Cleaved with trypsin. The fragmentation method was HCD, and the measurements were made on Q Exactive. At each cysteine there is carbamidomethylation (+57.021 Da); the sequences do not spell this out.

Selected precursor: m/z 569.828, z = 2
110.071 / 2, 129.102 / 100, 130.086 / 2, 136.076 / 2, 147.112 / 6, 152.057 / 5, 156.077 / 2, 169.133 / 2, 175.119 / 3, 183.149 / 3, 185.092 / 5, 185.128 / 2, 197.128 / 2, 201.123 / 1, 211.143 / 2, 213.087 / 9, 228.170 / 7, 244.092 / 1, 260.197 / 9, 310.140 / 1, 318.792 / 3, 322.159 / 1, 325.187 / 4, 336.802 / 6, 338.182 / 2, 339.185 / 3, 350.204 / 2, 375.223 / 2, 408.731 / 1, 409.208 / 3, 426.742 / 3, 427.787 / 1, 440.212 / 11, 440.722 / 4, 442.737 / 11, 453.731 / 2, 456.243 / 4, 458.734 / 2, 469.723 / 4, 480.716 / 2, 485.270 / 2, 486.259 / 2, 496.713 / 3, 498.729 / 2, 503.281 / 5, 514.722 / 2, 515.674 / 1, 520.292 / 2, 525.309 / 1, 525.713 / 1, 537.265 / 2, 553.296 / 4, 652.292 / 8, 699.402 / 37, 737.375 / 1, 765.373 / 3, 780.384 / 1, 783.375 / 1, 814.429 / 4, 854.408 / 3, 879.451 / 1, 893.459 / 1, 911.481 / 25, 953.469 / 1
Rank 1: VKPDPVQDIK
Confidence in the match: near certain
Elemental formula: C51H87N13O16
Theoretical neutral mass: 1137.6394 Da
Backbone bonds with an ion: 8 of 9
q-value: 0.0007
Neutral mass: 1137.641 Da
Stretches of unproven order: P5-V6
Fragment ions: 129.102 y1-H2O, 699.402 y6, 911.481 y8, 440.212 int DPVQ, 260.197 y2, 652.292 int PDPVQD, 228.170 b2, 147.112 y1, 503.281 y4, 456.243 y8²⁺, 553.296 int PVQDI, 814.429 y7, 325.187 int PVQ, 409.208 int PDPV, 537.265 int PDPVQ, 350.204 y6²⁺, 520.292 y9²⁺, 130.086 y1-NH3, 211.143 b2-NH3, 485.270 y4-H2O, 486.259 y4-NH3, 375.223 y3, 879.451 b8, 310.140 int PDP